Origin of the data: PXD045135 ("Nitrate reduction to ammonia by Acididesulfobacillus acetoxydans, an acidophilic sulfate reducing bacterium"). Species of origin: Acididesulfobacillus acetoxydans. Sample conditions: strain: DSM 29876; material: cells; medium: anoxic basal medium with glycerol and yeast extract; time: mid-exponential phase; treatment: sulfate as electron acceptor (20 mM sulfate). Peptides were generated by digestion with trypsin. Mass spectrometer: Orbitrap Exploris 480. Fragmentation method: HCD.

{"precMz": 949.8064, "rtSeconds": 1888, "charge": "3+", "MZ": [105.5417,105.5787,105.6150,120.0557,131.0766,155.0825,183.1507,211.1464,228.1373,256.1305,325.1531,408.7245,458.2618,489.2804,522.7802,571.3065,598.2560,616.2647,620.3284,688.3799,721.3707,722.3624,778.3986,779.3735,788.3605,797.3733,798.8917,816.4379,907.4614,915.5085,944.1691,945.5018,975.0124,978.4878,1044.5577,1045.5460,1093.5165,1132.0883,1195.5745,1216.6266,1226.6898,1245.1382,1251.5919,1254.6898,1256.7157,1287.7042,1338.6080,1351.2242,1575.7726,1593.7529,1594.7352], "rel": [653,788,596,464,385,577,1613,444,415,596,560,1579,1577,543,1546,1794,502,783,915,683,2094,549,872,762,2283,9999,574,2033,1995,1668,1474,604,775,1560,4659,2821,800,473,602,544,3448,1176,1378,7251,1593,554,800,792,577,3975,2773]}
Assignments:
489.2804 y4
620.3284 y5
721.3707 y6
978.4878 y8
1093.5165 y9
1251.5919 y11
1338.6080 y12
1593.7529 y15
797.3733 y15++
688.3799 b6
816.4379 b7
408.7245 b7++
915.5085 b8
458.2618 b8++
1044.5577 b9
522.7802 b9++
571.3065 b10++
1254.6898 b11
1226.6898 a11
155.0825 PG internal
183.1507 LP-CO internal
211.1464 LP internal
228.1373 QV internal
256.1305 PGT internal
ID: SARLPYQVEPIPGTSGTDAWTMQVSR (confidence 90%)
PTMs: none
Calculated mass: 2846.4021 Da
Error: -1.7 ppm
Share of listed intensity explained: 66%
Bonds covered: 13 of 25
Residues the ladder does not order: S1-Y6, P12-T14, G16-T17, A19-W20, Q23-R26